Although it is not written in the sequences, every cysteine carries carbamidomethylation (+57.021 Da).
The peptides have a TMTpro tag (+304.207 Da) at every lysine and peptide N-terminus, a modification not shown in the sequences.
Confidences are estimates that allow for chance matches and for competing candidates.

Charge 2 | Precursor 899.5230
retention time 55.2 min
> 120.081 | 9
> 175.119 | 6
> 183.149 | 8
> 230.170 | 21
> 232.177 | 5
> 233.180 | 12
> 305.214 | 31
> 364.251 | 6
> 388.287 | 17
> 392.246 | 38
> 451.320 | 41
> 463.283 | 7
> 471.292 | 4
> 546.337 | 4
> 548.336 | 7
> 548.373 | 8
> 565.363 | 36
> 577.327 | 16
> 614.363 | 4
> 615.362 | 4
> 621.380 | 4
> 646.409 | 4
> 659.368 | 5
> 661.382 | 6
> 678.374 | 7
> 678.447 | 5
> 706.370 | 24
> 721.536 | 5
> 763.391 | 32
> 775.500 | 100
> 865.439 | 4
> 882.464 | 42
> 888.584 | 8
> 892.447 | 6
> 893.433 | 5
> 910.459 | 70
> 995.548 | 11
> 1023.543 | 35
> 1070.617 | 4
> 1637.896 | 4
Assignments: 120.08 is imm F | 305.21 is whole tag | 364.25 is a1 | 392.25 is b1 | 451.32 is y1 | 463.28 is b2 | 548.34 is y2-NH3 | 565.36 is y2 | 577.33 is b3 | 678.37 is a4 | 678.45 is y3 | 706.37 is b4 | 763.39 is b5 | 775.50 is y4 | 882.46 is a6 | 888.58 is y5 | 892.45 is b6-H2O | 893.43 is b6-NH3 | 910.46 is b6 | 995.55 is a7 | 1023.54 is b7
Proposed sequence: SANEGFIPINK
Confidence in the match: 0.99
Modifications: only the fixed ones | Molecular formula: C69[13C]14H134N16[15N]4O23 | Precursor error: +1.8 ppm | Explained intensity: 80% | Observed mass: 1797.031 Da | Order not fixed by the main ion series: none

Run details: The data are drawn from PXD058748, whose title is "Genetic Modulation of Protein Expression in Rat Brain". The sample was sourced from Rattus norvegicus. Whole brain lysed in urea, Lys-C and trypsin digestion, 11-plex or 16-plex TMT labelling, offline basic reversed-phase fractionation, acidic LC-MS/MS on Orbitrap Fusion. Conditions of this sample: material: whole brain. Digestion protease: trypsin. Acquisition: HCD on Orbitrap Fusion.